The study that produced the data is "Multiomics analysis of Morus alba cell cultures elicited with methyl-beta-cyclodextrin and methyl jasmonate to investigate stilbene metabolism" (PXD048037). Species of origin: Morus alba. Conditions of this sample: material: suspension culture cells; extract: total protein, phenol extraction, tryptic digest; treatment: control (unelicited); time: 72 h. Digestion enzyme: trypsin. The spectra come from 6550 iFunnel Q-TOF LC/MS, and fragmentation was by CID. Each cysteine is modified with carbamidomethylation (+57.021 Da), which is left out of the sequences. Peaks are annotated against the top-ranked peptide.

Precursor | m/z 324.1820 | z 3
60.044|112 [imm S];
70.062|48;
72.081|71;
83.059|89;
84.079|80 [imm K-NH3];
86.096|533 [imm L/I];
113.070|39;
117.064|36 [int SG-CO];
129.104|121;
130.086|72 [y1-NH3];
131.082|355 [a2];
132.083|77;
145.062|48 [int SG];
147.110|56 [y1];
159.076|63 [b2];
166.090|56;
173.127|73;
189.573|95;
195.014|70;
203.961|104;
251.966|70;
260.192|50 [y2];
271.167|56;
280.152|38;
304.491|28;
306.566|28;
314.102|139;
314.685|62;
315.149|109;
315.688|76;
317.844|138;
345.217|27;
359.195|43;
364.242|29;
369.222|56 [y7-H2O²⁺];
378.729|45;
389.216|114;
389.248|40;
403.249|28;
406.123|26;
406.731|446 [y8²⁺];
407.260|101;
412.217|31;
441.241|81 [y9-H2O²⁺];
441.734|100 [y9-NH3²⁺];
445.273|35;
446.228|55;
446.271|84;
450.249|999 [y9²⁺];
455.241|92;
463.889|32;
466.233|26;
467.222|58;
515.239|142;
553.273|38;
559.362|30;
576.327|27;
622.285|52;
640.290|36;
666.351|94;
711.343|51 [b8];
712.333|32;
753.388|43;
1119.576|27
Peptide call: ASGSHGTLLK
Est. probability: 0.90
Molecular formula: C41H71N13O14
Explained intensity: 51%
Precursor neutral mass: 969.524 Da
Residues the ladder does not order: G3-L8